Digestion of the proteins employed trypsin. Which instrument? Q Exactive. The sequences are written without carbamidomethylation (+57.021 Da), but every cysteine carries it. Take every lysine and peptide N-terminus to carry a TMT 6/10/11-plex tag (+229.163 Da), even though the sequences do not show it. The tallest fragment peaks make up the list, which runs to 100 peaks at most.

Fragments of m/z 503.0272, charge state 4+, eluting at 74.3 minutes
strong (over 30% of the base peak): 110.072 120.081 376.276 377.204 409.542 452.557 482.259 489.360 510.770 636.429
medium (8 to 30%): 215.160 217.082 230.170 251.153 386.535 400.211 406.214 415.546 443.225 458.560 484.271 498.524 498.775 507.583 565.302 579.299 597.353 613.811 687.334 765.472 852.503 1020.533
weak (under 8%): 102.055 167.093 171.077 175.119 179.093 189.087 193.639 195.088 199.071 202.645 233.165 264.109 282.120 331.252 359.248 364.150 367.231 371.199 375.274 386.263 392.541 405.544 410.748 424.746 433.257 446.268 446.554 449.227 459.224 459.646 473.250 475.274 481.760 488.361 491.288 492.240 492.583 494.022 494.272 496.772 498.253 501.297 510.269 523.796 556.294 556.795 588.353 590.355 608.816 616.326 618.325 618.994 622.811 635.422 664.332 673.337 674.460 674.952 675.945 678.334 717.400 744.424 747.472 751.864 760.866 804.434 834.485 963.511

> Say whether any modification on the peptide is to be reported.
No, none.

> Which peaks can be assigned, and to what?
| m/z | ion |
|---|---|
| 376.276 | y1 |
| 489.360 | y2 |
| 636.429 | y3 |
| 765.472 | y4 |
| 852.503 | y5 |
| 523.796 | y7²⁺ |
| 193.639 | b1²⁺ |
| 501.297 | b2 |
| 251.153 | b2²⁺ |
| 424.746 | b5²⁺ |
| 963.511 | b6 |
| 482.259 | b6²⁺ |
| 1020.533 | b7 |
| 510.770 | b7²⁺ |
| 579.299 | b8²⁺ |
| 386.535 | b8³⁺ |
| 622.811 | b9²⁺ |
| 415.546 | b9³⁺ |
| 687.334 | b10²⁺ |
| 458.560 | b10³⁺ |
| 760.866 | b11²⁺ |
| 507.583 | b11³⁺ |
| 359.248 | y1-NH3 |
| 834.485 | y5-H2O |
| 484.271 | b2-NH3 |
| 597.353 | b3-NH3 |
| 744.424 | b4-NH3 |
| 473.250 | b6-H2O²⁺ |
| 613.811 | b9-H2O²⁺ |
| 678.334 | b10-H2O²⁺ |
| 751.864 | b11-H2O²⁺ |
| 498.524 | parent-H2O⁴⁺ |
| 498.775 | parent-NH3⁴⁺ |
| 167.093 | GH-CO internal |
| 189.087 | SE-CO internal |
| 195.088 | GH internal |
| 199.071 | SE-H2O internal |
| 217.082 | SE internal |
| 264.109 | GHS-H2O internal |
| 282.120 | GHS internal |
| 364.150 | SEF internal |
| 102.055 | imm(E) |
| 110.072 | imm(H) |
| 120.081 | imm(F) |
| 230.170 | intact tag |

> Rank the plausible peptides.
RDLFSDGHSEFLK
Reliability: 99%

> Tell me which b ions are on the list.
b1, b2, b5, b6, b7, b8, b9, b10 and b11.

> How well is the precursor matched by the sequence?
By calculation the m/z is 503.0269, which means an error of +0.7 ppm.